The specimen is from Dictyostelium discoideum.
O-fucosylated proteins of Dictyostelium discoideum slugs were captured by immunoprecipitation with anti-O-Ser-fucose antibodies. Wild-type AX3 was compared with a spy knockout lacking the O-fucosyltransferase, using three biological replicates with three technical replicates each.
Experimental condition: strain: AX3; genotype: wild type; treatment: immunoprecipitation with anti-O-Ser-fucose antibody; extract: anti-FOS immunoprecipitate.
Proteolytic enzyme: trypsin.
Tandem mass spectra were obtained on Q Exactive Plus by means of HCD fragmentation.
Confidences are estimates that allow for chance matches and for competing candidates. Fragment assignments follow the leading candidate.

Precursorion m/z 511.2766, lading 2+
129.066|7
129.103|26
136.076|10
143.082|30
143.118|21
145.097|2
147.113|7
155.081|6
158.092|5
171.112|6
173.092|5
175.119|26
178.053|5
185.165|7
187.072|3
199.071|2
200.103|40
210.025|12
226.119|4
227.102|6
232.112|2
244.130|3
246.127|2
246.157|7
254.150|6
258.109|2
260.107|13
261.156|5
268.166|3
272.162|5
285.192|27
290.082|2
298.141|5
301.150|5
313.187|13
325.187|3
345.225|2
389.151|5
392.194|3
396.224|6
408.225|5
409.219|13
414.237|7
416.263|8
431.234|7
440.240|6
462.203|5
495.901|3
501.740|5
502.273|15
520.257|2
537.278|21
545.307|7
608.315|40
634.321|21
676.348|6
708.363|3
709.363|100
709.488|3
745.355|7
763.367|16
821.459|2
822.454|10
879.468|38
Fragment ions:
y1 +R	175.119
y2 +A	246.157
y3 +Y	409.219
y4 +Q	537.278
y5 +A	608.315
y6 +T	709.363
y7 +L	822.454
y8 +G	879.468
y8^2	440.240
b2 +AA	143.082
b3 +G	200.103
b4 +L	313.187
b5 +T	414.237
y1-17	158.092
y3-17	392.194
y4-17	520.257
y8-18^2	431.234
b5-18	396.224
a4	285.192
parent-18^2	502.273
internal AG	129.066
internal GL-28	143.118
internal TA-28	145.097
internal TA-18	155.081
internal GL	171.112
internal TA	173.092
internal GLT-18	254.150
internal GLT	272.162
internal TAQ	301.150
Imm-Y	136.076
Peptide: AAGLTAQYAR (99%)
Elemental formula: C44H72N14O14
Matched intensity: 70%
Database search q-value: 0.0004
From protein: Large ribosomal subunit protein eL13 (rpl13, Q54E20)
Protein's organism: Dictyostelium discoideum
Precursor neutral mass: 1020.539 Da